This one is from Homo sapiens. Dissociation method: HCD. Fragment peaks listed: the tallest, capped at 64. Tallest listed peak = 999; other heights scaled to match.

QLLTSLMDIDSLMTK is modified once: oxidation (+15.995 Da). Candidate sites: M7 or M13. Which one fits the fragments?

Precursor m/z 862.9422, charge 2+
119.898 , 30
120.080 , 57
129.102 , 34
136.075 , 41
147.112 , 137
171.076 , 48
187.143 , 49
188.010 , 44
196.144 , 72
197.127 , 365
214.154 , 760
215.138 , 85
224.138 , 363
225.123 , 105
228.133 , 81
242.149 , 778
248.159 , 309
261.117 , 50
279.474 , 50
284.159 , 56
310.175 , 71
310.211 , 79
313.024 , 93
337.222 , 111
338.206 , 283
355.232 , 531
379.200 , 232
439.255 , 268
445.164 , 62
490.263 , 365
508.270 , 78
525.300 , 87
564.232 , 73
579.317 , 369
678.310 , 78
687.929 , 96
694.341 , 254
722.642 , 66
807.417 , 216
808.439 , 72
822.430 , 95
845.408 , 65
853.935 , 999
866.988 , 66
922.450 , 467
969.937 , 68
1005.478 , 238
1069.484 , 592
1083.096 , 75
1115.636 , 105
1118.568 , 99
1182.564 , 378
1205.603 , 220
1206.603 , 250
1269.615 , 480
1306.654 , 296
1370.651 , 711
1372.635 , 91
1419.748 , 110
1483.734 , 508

The assignment to M7 agrees with y5 at 579.317, y6 at 694.341 and y8 at 922.450, while the assignment to M13 does not. QLLTSLM[+15.9949]DIDSLMTK, modified at M7.

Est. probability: 99%
Peak identities:
y1: 147.112
y2: 248.159
y3: 379.200
y5: 579.317
y6: 694.341
y7: 807.417
y8: 922.450
y9: 1069.484
y10: 1182.564
y11: 1269.615
y12: 1370.651
y13: 1483.734
b2: 242.149
b3: 355.232
y1-H2O: 129.102
y10-CH4SO: 1118.568
y11-CH4SO: 1205.603
y12-CH4SO: 1306.654
b2-H2O: 224.138
b2-NH3: 225.123
b3-H2O: 337.222
b3-NH3: 338.206
b4-NH3: 439.255
b5-H2O: 525.300
a2: 214.154
precursor-H2O^2: 853.935
int LT-CO: 187.143
int LT-H2O: 197.127
int LT: 215.138
y11-CH4SO M+1: 1206.603